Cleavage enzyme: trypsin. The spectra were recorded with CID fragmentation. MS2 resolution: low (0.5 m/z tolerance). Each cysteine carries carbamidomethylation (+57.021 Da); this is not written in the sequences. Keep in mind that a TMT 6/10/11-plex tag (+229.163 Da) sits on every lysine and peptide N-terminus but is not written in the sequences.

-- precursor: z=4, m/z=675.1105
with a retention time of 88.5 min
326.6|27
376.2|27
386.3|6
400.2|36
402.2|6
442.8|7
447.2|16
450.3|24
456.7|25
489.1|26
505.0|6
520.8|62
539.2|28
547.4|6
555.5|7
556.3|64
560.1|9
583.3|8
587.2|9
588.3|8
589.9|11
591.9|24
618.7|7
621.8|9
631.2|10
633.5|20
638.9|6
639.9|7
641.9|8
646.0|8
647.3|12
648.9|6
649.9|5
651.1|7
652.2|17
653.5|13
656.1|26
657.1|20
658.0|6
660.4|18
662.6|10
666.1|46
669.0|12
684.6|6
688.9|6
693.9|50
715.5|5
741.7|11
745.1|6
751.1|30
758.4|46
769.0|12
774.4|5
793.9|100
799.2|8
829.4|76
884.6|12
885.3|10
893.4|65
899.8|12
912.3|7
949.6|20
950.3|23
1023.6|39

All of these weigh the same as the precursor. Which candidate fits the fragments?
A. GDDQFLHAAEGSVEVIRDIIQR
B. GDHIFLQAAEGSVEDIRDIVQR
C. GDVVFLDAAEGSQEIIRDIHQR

Choice B, GDHIFLQAAEGSVEDIRDIVQR. b and y ions with a match: 6 for A, 24 for B and 4 for C.

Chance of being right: 0.99
Matched peaks: {"326.6": "b4++", "400.2": "b5++", "450.3": "y7++", "520.8": "b7++", "539.2": "b3+", "556.3": "b8++", "591.9": "b9++", "621.8": "y10++", "693.9": "y12++", "758.4": "y13++", "769.0": "b13-H2O++", "793.9": "y14++", "829.4": "y15++", "884.6": "y16-H2O++ or a6+", "893.4": "y16++", "899.8": "y7+ or b15++", "950.3": "y17++", "1023.6": "y18++"}